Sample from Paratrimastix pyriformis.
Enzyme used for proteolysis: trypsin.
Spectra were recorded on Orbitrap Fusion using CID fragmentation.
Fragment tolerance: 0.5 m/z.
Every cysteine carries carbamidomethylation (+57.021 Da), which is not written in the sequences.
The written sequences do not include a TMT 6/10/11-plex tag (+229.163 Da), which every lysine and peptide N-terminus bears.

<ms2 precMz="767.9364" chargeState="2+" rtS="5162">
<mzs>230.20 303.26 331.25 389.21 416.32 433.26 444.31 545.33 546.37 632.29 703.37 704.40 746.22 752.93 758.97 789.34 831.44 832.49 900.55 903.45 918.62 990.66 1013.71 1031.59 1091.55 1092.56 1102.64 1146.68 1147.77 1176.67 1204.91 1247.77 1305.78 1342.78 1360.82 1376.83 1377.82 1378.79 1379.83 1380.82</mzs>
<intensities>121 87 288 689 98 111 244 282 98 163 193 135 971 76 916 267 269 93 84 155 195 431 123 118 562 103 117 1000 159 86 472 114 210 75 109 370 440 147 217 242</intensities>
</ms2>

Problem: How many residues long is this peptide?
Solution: Residues: 12.

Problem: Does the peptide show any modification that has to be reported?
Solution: Negative.

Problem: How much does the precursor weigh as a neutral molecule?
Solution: Neutral mass: 1533.858 Da; formula: (m/z − 1.00728) × 2.

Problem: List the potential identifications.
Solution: TITSAQSLDTLR (prob. 99%)

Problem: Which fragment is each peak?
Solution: 389.21: y3+; 704.40: y6+; 832.49: y7+; 903.45: y8+; 990.66: y9+; 1091.55: y10+; 331.25: b1+; 444.31: b2+; 545.33: b3+; 632.29: b4+; 703.37: b5+; 831.44: b6+; 918.62: b7+; 1031.59: b8+; 1146.68: b9+; 1247.77: b10+; 1360.82: b11+; 900.55: b7-H2O+; 1342.78: b11-H2O+; 303.26: a1+; 416.32: a2+; 758.97: parent-H2O++; 546.37: b3+ 13C; 1092.56: y10+ 13C; 1147.77: b9+ 13C

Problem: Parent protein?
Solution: Ras-related protein Rap-1 (PAPYR_7758, A0ABQ8UHZ1), residues 82 to 93.

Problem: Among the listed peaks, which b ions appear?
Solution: b1, b2, b3, b4, b5, b6, b7, b8, b9, b10 and b11.

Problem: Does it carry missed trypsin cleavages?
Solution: Zero.